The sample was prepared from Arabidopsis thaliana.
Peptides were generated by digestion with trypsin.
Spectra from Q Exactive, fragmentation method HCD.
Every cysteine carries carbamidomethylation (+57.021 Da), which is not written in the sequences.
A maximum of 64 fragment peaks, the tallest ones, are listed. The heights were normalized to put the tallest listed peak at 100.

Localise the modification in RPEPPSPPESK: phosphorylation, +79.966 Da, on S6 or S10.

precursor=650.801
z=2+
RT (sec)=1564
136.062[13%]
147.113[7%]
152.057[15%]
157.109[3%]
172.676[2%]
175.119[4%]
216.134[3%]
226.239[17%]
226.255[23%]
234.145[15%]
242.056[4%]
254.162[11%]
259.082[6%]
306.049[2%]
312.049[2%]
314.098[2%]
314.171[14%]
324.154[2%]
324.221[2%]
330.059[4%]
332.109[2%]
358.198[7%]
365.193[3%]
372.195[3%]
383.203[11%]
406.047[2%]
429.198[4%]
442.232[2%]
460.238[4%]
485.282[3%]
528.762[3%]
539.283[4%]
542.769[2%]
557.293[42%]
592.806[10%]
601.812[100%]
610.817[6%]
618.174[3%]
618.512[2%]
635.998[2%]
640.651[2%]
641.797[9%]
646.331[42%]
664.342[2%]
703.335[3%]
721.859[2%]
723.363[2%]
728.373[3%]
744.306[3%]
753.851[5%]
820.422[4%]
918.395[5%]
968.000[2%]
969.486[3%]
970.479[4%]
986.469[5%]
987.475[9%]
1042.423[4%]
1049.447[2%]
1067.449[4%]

On the basis of y2 at 234.145, y5 at 557.293 and b9 at 1067.449, the site that fits is S6, not S10. It sits on S6: RPEPPS(+79.97)PPESK.

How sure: 0.99
Annotated peaks:
147.113  y1
234.145  y2
460.238  y4
557.293  y5
918.395  y8
254.162  b2
383.203  b3
744.306  b6
1067.449  b9
216.134  y2-H2O
442.232  y4-H2O
539.283  y5-H2O
723.363  y7-H3PO4
820.422  y8-H3PO4
365.193  b3-H2O
646.331  b6-H3PO4
372.195  b7-H3PO4++
969.486  b9-H3PO4
1049.447  b9-H2O
528.762  b10-H3PO4++
601.812  precursor-H3PO4++
641.797  precursor-H2O++
324.154  PEP internal